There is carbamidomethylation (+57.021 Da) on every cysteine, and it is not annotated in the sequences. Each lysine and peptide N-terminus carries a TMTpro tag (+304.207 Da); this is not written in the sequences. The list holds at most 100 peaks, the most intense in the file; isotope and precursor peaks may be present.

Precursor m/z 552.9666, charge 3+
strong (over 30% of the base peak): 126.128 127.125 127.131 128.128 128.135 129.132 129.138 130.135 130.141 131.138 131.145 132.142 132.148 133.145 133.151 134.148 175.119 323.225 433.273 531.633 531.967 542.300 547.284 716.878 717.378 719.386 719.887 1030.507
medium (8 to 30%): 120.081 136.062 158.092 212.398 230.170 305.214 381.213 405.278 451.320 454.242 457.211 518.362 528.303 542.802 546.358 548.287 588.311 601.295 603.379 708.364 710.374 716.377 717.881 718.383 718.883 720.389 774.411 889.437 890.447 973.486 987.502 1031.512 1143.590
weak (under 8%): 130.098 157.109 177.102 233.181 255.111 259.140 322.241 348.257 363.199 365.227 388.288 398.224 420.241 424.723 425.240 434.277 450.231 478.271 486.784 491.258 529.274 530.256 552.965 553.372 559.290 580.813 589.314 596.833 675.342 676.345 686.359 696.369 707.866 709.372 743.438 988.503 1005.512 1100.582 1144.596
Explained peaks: 175.119 is y1; 363.199 is y3; 450.231 is y4; 547.284 is y5; 454.242 is y8++; 433.273 is b1; 546.358 is b2; 603.379 is b3; 157.109 is y1-H2O; 158.092 is y1-NH3; 259.140 is y2-NH3; 529.274 is y5-H2O; 530.256 is y5-NH3; 686.359 is y6-NH3; 890.447 is y8-NH3; 743.438 is b5-CH4SO; 405.278 is a1; 518.362 is a2; 531.633 is precursor-CH4SO+++; 552.965 is precursor+++; 120.081 is immonium F; 305.214 is whole tag; 126.128 is reporter; 127.125 is reporter; 127.131 is reporter; 128.128 is reporter; 128.135 is reporter; 129.132 is reporter; 129.138 is reporter; 130.135 is reporter; 130.141 is reporter; 131.138 is reporter; 131.145 is reporter; 132.142 is reporter; 132.148 is reporter; 133.145 is reporter; 133.151 is reporter; 134.148 is reporter; 434.277 is b1 iso1; 531.967 is precursor-CH4SO+++ iso1; 548.287 is y5 iso1
Putative IDs:
1. QIGM(ox)GFRPSSTR (prob. 99%)
Molecular formula: C64[13C]7H118N20[15N]2O21S
Calculated monoisotopic mass: 1655.8738 Da
Precursor mass error: +2.5 ppm
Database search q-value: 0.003
Source protein: RNA-binding protein FXR1 (Fxr1, Q61584)
Residues: 377-388
Taxon: Mus musculus

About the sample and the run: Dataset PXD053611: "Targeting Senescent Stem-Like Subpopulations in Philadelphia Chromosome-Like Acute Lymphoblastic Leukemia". The sample was obtained from Mus musculus. Recorded for this sample: run type: fraction series; material: leukemia cells from xenograft; health: CRLF2-rearranged Ph-like B-cell acute lymphoblastic leukemia; treatment: ruxolitinib in vivo; extract: TiO2 phosphopeptide enrichment; mixed channels: ruxolitinib 0, 3, 7, 28, 56 days in two xenograft models; fraction: 20. The proteins underwent trypsin digestion. Mass spectrometer Q Exactive HF, fragmentation HCD.